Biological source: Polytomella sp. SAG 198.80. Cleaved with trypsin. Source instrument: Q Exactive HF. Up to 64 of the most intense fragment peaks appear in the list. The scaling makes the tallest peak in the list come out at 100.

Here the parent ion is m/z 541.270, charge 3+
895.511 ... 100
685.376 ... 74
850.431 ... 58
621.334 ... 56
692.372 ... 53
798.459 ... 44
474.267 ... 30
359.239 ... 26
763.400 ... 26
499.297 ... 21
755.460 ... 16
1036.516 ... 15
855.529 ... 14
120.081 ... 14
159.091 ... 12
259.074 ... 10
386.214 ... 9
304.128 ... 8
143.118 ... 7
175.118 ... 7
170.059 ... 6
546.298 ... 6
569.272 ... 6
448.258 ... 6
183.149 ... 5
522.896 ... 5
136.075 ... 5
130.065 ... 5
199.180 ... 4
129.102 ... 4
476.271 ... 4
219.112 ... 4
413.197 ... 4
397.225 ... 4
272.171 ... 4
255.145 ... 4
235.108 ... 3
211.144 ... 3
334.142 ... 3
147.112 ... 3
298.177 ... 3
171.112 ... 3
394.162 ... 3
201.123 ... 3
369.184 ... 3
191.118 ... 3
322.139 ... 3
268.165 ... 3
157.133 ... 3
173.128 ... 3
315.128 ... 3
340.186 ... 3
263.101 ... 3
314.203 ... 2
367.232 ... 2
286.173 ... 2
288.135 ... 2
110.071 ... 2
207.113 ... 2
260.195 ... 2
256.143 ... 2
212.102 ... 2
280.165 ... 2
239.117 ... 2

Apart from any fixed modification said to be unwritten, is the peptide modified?
Modifications to report: none.

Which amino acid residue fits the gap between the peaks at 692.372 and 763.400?
The distance between the peaks is 71.028, which fits the residue mass of alanine (A), 71.037.

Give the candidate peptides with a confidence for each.
GLENATWSAAFDAIR
Certainty: high

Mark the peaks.
ion	m/z
immonium F	120.081
a2	143.118
immonium W	159.091
b2	171.112
y1	175.118
internal AF-CO	191.118
internal AF	219.112
internal FD-CO	235.108
internal FD	263.101
internal TW	288.135
internal ENA	315.128
y3	359.239
y4	474.267
y5	621.334
y6	692.372
y7	763.400
y8	850.431
y9	1036.516

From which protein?
4Fe-4S Mo/W bis-MGD-type domain-containing protein (PPAR00522_LOCUS2517, A0A7S0YAQ0, Polytomella parva), residues 49 to 63.

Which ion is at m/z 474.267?
Identity of m/z 474.267: y4 - the last 4 residues (DAIR), charge 1+.

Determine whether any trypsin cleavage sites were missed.
No missed sites.